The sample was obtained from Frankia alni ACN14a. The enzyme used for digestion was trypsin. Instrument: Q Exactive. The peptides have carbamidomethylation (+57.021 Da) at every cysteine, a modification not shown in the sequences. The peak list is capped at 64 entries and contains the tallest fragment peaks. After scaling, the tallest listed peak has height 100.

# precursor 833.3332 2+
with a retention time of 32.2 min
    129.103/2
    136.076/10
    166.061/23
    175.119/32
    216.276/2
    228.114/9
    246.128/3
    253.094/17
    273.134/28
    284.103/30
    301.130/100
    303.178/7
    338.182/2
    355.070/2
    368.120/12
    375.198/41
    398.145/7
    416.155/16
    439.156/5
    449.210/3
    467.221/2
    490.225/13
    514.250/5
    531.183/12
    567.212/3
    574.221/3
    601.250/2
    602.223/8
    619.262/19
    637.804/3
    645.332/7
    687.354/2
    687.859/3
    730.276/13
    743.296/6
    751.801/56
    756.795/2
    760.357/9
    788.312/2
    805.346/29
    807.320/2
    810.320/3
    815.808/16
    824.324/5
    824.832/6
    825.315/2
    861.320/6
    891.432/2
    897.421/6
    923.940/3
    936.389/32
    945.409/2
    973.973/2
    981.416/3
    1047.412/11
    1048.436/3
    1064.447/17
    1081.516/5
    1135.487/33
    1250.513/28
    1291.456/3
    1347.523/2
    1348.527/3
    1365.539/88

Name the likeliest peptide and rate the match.
- YHDDAQMWEDAER 99%

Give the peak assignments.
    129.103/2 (?)
    136.076/10 (immonium Y)
    166.061/23 (?)
    175.119/32 (y1)
    216.276/2 (?)
    228.114/9 (?)
    246.128/3 (?)
    253.094/17 (internal-HD)
    273.134/28 (a2)
    284.103/30 (?)
    301.130/100 (b2)
    303.178/7 (?)
    338.182/2 (?)
    355.070/2 (?)
    368.120/12 (internal-HDD)
    375.198/41 (y3)
    398.145/7 (b3-H2O)
    416.155/16 (b3)
    439.156/5 (internal-HDDA)
    449.210/3 (?)
    467.221/2 (?)
    490.225/13 (y4)
    514.250/5 (?)
    531.183/12 (b4)
    567.212/3 (?)
    574.221/3 (a5)
    601.250/2 (?)
    602.223/8 (b5)
    619.262/19 (y5)
    637.804/3 (?)
    645.332/7 (?)
    687.354/2 (?)
    687.859/3 (?)
    730.276/13 (b6)
    743.296/6 (y12-NH3^2)
    751.801/56 (y12^2)
    756.795/2 (?)
    760.357/9 (?)
    788.312/2 (y6-NH3)
    805.346/29 (y6)
    807.320/2 (?)
    810.320/3 (?)
    815.808/16 (?)
    824.324/5 (prec-H2O^2)
    824.832/6 (prec-H2O^2 M+1)
    825.315/2 (?)
    861.320/6 (b7)
    891.432/2 (?)
    897.421/6 (?)
    923.940/3 (?)
    936.389/32 (y7)
    945.409/2 (?)
    973.973/2 (?)
    981.416/3 (?)
    1047.412/11 (?)
    1048.436/3 (?)
    1064.447/17 (y8)
    1081.516/5 (?)
    1135.487/33 (y9)
    1250.513/28 (y10)
    1291.456/3 (b10)
    1347.523/2 (y11-H2O)
    1348.527/3 (y11-NH3)
    1365.539/88 (y11)